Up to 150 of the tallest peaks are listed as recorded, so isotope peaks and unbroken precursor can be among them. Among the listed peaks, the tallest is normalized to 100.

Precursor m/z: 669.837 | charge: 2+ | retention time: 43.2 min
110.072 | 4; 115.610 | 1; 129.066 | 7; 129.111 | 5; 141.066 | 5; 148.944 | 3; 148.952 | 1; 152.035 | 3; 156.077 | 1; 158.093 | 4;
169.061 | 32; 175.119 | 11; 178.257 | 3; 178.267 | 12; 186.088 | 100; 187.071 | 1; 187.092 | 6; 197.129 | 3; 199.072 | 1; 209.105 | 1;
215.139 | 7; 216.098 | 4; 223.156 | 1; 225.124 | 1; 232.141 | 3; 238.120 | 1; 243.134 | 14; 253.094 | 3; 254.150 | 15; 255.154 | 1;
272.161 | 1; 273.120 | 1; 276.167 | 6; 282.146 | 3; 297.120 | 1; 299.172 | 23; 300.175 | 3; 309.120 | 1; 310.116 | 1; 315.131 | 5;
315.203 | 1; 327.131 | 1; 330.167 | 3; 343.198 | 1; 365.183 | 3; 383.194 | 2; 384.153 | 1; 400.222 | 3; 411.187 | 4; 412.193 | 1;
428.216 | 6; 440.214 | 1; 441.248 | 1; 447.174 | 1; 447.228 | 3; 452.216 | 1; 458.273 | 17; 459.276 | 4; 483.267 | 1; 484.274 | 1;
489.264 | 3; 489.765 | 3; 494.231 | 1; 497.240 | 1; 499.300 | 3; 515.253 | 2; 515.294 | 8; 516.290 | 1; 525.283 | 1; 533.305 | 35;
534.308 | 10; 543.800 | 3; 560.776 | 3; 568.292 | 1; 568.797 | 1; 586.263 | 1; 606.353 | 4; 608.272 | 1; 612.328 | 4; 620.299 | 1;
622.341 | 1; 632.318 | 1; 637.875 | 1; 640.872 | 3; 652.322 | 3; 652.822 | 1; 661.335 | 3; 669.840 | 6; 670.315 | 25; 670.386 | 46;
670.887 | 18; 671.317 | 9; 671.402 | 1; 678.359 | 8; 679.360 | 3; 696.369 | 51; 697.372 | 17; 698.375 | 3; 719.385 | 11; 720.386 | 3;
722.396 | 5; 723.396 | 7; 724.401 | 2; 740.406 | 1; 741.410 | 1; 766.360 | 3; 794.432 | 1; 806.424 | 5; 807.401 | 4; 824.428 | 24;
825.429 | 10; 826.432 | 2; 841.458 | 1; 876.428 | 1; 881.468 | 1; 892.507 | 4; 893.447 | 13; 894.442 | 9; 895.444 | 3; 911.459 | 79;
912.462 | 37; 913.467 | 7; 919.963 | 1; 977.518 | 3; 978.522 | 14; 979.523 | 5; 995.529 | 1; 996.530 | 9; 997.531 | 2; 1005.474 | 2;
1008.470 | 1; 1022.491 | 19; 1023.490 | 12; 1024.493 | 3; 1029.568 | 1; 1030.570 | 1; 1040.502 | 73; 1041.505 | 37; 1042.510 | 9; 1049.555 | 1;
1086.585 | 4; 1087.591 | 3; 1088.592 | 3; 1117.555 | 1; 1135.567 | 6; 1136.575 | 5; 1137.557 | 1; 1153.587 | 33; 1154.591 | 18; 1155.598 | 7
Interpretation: GQIESQYGSLTR [secure, 99%]
PTMs: none; Molecular formula: C56H91N17O21; Monoisotopic mass: 1337.6575 Da; Share of listed intensity explained: 70%; Bond coverage: 8 of 11; Protein's organism: Rhizobium etli
Ion assignments:
| m/z | ion |
|---|---|
| 158.093 | a(2) |
| 169.061 | b(2)-NH3 |
| 175.119 | y(1) |
| 186.088 | b(2) |
| 187.092 | b(2) isotope |
| 197.129 | int(LT-H2O) |
| 215.139 | int(LT) |
| 216.098 | int(SQ) |
| 225.124 | int(IE-H2O) |
| 243.134 | int(IE) |
| 276.167 | y(2) |
| 282.146 | b(3)-NH3 |
| 299.172 | b(3) |
| 300.175 | b(3) isotope |
| 330.167 | int(IES) |
| 400.222 | a(4) |
| 411.187 | b(4)-NH3 |
| 412.193 | b(4)-NH3 isotope |
| 428.216 | b(4) |
| 447.228 | y(8)-H2O 2+ |
| 458.273 | y(4)-H2O |
| 459.276 | y(4)-H2O isotope |
| 497.240 | b(5)-H2O |
| 515.253 | b(5) |
| 515.294 | y(5)-H2O |
| 533.305 | y(5) |
| 534.308 | y(5) isotope |
| 568.292 | y(10)-H2O 2+ |
| 568.797 | y(10)-H2O 2+ isotope |
| 632.318 | y(11)-H2O 2+ |
| 669.840 | p 2+ |
| 678.359 | y(6)-H2O |
| 679.360 | y(6)-H2O isotope |
| 696.369 | y(6) |
| 697.372 | y(6) isotope |
| 698.375 | y(6) 2nd isotope |
| 806.424 | y(7)-H2O |
| 807.401 | y(7)-NH3 |
| 824.428 | y(7) |
| 825.429 | y(7) isotope |
| 826.432 | y(7) 2nd isotope |
| 893.447 | y(8)-H2O |
| 911.459 | y(8) |
| 912.462 | y(8) isotope |
| 913.467 | y(8) 2nd isotope |
| 1022.491 | y(9)-H2O |
| 1023.490 | y(9)-H2O isotope |
| 1024.493 | y(9)-H2O 2nd isotope |
| 1040.502 | y(9) |
| 1041.505 | y(9) isotope |
| 1042.510 | y(9) 2nd isotope |
| 1135.567 | y(10)-H2O |
| 1136.575 | y(10)-H2O isotope |
| 1153.587 | y(10) |
| 1154.591 | y(10) isotope |
| 1155.598 | y(10) 2nd isotope |

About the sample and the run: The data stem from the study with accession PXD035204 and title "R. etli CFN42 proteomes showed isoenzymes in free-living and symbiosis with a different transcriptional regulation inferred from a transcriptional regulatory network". The sample was taken from Rhizobium etli CFN 42. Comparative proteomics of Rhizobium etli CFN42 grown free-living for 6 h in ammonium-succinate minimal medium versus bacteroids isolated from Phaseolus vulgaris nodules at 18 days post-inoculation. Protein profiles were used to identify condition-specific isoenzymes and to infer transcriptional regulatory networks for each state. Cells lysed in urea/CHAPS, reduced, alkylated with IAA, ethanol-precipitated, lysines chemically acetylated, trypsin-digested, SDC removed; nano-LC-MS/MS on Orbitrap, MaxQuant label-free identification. For digestion, trypsin was used. Precursors were fragmented using HCD; instrument: LTQ.